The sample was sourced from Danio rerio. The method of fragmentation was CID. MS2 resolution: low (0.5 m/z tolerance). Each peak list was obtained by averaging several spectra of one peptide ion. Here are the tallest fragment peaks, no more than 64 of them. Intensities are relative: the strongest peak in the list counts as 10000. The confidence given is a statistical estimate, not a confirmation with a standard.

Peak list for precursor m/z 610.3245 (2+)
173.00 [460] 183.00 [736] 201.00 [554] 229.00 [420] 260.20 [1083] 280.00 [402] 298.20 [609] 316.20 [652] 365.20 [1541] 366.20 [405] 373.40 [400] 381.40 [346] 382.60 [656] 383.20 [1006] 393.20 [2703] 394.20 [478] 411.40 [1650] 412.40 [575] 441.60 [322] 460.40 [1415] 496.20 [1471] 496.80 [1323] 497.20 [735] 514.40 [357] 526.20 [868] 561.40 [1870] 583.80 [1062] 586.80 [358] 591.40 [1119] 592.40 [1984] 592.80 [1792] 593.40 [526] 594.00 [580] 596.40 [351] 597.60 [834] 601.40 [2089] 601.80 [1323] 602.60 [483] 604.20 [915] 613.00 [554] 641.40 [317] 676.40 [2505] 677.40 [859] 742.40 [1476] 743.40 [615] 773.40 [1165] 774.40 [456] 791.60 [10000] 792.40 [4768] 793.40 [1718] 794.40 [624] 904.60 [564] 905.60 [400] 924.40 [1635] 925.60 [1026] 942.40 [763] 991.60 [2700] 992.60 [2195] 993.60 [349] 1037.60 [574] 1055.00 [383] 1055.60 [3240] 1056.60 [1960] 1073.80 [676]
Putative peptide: EVSIDDTSLIK
Assignment confidence: 0.99
PTMs: none
Elemental formula: C52H90N12O21
Theoretical neutral mass: 1218.6343 Da
Matched intensity: 54%
Residues whose order the peaks leave open: E1-V2, I10-K11
Peaks accounted for: 260.20 -> y2, 373.40 -> y3, 460.40 -> y4, 561.40 -> y5, 676.40 -> y6, 791.60 -> y7, 904.60 -> y8, 991.60 -> y9, 316.20 -> b3, 773.40 -> y7-H2O, 298.20 -> b3-H2O, 411.40 -> b4-H2O, 526.20 -> b5-H2O, 641.40 -> b6-H2O, 742.40 -> b7-H2O, 942.40 -> b9-H2O, 1055.60 -> b10-H2O, 601.40 -> p-H2O^2, 412.40 -> b4-H2O isotope, 677.40 -> y6 isotope, 792.40 -> y7 isotope, 905.60 -> y8 isotope, 1056.60 -> b10-H2O isotope